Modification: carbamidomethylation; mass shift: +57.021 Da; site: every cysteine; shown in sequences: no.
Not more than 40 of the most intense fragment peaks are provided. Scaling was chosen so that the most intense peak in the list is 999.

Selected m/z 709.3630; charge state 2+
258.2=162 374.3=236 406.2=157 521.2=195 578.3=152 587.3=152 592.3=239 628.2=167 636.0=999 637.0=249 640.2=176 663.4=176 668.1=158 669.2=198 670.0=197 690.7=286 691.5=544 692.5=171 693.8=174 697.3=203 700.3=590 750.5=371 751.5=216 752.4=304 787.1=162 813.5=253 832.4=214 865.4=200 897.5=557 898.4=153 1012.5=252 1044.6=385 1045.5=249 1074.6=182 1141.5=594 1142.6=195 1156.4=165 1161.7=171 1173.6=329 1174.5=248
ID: FPEFFSAGLFQK (almost certain)
Mods: none
Molecular formula: C71H96N14O17
Precursor error: +2.6 ppm
Share of listed intensity explained: 54%
Bond coverage: 7 of 11
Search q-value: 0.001
Protein's organism: Ceratopteris richardii
Fragment matches: y2-NH3+ (258.2); b3+ (374.3); b4+ (521.2); y10-H2O++ (578.3); y10++ (587.3); y5+ (592.3); y11++ (636.0); a5+ (640.2); y6+ (663.4); precursor-H2O++ (700.3); y7+ (750.5); y7+ 13C (751.5); b8-H2O+ (865.4); y8+ (897.5); y8+ 13C (898.4); y9+ (1044.6); y9+ 13C (1045.5); y10+ (1173.6); y10+ 13C (1174.5)

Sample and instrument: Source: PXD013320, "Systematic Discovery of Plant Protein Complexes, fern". The sample comes from Ceratopteris richardii. Conditions of this sample: run type: fraction series; material: frond extract; extract: native extract, size exclusion chromatography. The sample was digested using trypsin. Instrument | Orbitrap Fusion. Fragment tolerance: 0.5 m/z.